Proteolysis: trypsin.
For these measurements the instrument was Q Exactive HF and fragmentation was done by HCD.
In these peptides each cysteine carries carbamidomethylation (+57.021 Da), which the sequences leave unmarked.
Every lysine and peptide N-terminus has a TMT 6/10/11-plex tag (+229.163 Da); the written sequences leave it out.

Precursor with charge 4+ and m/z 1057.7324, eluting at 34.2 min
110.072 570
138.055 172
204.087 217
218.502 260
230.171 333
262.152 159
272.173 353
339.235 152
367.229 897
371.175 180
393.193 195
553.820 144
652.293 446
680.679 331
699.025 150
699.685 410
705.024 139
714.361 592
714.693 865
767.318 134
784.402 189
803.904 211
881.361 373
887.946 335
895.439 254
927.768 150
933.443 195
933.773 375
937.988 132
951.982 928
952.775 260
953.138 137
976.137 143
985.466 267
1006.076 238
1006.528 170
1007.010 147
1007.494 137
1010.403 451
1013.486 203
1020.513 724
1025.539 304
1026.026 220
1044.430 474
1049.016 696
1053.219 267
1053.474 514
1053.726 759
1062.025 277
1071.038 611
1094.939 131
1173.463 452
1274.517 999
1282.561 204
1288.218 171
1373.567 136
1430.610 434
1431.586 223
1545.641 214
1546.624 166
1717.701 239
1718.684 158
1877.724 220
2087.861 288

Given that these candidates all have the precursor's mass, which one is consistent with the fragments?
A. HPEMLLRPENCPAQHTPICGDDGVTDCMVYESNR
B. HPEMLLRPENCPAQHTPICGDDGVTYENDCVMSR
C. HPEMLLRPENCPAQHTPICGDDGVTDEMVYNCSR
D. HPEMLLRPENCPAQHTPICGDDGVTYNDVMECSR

Selected: B, HPEMLLRPENCPAQHTPICGDDGVTYENDCVMSR.

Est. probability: 99%
Identified fragments:
ion	m/z
y10	1274.517
b14^2	951.982
b1	367.229
b16^3 isotope	714.693
precursor-NH3^4 isotope	1053.726
b15^2	1020.513
b16^2	1071.038
b16^3	714.361
imm H	110.072
precursor-NH3^4	1053.474
y18^2	1044.430
y9	1173.463
y8	1010.403
y5	652.293
y12	1430.610
b22^3 isotope	933.773
y7	881.361
b13^2	887.946
tag ion	230.171
b15^3	680.679
y18	2087.861
b16-H2O^2	1062.025
precursor-H2O^4	1053.219
b24^3	985.466
y15	1717.701
y16	1877.724
y13	1545.641
b11^2	803.904
b22^3	933.443
y3	393.193
b18^3	784.402
PIC internal	371.175
y2	262.152
a1	339.235
b7^2	553.820
y11	1373.567
y6	767.318
y19^2	1094.939